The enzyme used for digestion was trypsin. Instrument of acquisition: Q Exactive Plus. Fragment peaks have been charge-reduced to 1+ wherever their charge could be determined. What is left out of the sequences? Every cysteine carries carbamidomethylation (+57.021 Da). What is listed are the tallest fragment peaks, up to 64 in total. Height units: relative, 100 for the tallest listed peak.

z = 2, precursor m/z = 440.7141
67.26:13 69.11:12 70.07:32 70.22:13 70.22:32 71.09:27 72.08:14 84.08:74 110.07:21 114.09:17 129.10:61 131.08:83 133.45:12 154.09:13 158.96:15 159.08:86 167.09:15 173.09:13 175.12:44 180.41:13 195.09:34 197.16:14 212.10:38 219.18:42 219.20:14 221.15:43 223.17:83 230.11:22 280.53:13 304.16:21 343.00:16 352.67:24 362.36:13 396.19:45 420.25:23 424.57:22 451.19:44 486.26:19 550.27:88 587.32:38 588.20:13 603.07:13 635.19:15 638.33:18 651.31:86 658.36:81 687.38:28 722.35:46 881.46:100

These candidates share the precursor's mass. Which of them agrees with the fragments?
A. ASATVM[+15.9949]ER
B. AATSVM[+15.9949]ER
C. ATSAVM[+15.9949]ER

A, peptide ASATVM[+15.9949]ER. Matched b and y ions by option: 8 for A, 4 for B and 5 for C.

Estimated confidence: 0.99
Peak labels: immonium V at 72.08 | a2 at 131.08 | b2 at 159.08 | y1 at 175.12 | b3-H2O at 212.10 | b3 at 230.11 | y2 at 304.16 | y6-H2O++ at 352.67 | y7-H2O++ at 396.19 | y3 at 451.19 | y4-CH4SO at 486.26 | y4 at 550.27 | y5-CH4SO at 587.32 | y5 at 651.31 | y6-CH4SO at 658.36 | y6 at 722.35